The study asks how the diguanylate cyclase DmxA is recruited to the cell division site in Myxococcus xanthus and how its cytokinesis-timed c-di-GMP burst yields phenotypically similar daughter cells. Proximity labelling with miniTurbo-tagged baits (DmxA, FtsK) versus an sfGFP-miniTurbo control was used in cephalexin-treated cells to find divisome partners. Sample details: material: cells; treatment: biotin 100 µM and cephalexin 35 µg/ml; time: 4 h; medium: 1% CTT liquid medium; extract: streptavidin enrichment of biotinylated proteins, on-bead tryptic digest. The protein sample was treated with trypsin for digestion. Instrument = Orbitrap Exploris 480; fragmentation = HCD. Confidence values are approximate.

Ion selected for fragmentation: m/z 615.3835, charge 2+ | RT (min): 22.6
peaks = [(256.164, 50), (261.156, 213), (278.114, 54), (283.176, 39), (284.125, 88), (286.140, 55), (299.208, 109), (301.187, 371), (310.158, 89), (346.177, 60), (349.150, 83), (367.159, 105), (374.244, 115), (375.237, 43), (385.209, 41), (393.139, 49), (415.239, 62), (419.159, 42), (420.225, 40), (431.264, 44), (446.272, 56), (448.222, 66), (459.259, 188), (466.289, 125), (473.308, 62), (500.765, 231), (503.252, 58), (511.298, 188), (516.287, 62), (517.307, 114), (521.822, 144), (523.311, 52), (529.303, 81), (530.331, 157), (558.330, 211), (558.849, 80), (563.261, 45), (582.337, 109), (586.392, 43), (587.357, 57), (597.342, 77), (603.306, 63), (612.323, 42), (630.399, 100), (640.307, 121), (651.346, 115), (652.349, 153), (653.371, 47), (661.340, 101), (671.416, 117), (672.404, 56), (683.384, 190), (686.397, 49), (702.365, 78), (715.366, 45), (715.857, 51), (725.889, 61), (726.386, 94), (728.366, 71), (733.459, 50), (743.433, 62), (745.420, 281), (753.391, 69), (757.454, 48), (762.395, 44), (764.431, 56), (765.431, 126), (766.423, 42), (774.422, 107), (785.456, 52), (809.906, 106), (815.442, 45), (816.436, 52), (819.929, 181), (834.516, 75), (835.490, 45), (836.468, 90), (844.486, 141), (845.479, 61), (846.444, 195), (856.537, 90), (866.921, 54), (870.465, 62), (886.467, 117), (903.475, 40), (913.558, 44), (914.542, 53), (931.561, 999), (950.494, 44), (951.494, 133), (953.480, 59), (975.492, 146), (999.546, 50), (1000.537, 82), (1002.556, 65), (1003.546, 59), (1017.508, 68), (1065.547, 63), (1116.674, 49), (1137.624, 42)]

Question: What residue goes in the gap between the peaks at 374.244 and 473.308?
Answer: Taking the difference yields 99.064, in agreement with valine (V), residue mass 99.068.

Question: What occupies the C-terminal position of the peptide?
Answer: Lysine [K].

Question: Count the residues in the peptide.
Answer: Residue count: 11.

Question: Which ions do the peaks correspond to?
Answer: 261.156: y2 +NK, 374.244: y3 +I, 473.308: y4 +V, 586.392: y5 +L, 733.459: y6 +F, 834.516: y7 +T, 931.561: y8 +P, 466.289: y8²⁺, 530.331: y9²⁺ +K, 1116.674: y10 +G, 558.849: y10²⁺, 299.208: b3 +IGK, 757.454: b7, 856.537: b8 +V, 913.558: y8-H2O, 914.542: y8-NH3, 521.822: y9-NH3²⁺, 283.176: int. GKP, 346.177: int. PTF, 558.330: int. PTFLV, 671.416: int. PTFLVI

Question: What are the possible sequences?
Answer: IGKPTFLVINK
Chance of being right: 0.99
Runners-up: none
Likely interfering peptide: GM[Oxidation]PLYEHIAELNGTPGK [z=3] - 301.187: y3, 459.259: y5, 886.467: y9, 999.546: y10